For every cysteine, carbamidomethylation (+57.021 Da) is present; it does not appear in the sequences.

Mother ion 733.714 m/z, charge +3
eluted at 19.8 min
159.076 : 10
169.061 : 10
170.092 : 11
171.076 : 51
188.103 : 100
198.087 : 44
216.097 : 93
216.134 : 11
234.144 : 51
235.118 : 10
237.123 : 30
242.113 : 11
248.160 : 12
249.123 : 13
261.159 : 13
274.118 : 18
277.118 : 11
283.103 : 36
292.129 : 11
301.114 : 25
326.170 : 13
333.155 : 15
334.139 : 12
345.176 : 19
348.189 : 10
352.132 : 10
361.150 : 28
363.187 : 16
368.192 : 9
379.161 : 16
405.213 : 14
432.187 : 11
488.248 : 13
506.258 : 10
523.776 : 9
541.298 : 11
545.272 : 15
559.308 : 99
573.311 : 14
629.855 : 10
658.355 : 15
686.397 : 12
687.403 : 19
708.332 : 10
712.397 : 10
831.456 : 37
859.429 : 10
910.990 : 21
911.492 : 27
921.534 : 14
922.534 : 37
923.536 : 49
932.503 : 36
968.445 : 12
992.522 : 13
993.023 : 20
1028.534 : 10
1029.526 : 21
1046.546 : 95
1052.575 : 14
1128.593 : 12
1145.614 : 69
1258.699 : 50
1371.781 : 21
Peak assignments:
ion	m/z
GT internal	159.076
a2	188.103
b2-H2O	198.087
b2	216.097
y2-H2O	216.134
y2	234.144
FL internal	261.159
GSF-H2O internal	274.118
GSF internal	292.129
PVE internal	326.170
y3-H2O	345.176
SFL internal	348.189
b3-H2O	361.150
y3	363.187
b3	379.161
GSFL internal	405.213
y10^2	523.776
y5-H2O	541.298
y5	559.308
y11^2	573.311
y12^2	629.855
y13^2	686.397
y6	687.403
y8	831.456
y18^2	910.990
y18^2 isotope	911.492
y9	932.503
y19^2	992.522
y19^2 isotope	993.023
y10-H2O	1028.534
y10-NH3	1029.526
y10	1046.546
y11-NH3	1128.593
y11	1145.614
y12	1258.699
y13	1371.781
Candidate: NTYGTGSFLLVNTGSKPVESK (99%)
Modified residues: none; Monoisotopic mass: 2198.1219 Da; Intensity explained: 69%; Source protein: Glycerol kinase (glpK, B5Y790); Location: 263-283; Protein's organism: Coprothermobacter proteolyticus; Measured neutral mass: 2198.120 Da; Order not fixed by the main ion series: N1-T2, G4-F8, G14-S15, P17-V18, S20-K21

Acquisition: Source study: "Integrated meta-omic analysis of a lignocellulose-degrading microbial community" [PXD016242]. Conditions of this sample: organism: SEM1b microbial consortium (Ruminiclostridium thermocellum, Coprothermobacter proteolyticus, Methanothermobacter thermautotrophicus and others); material: cells from culture; medium: spruce cellulose medium; time: 18 h. Cleaved with trypsin. Tandem mass spectra were obtained on Q Exactive by means of HCD fragmentation.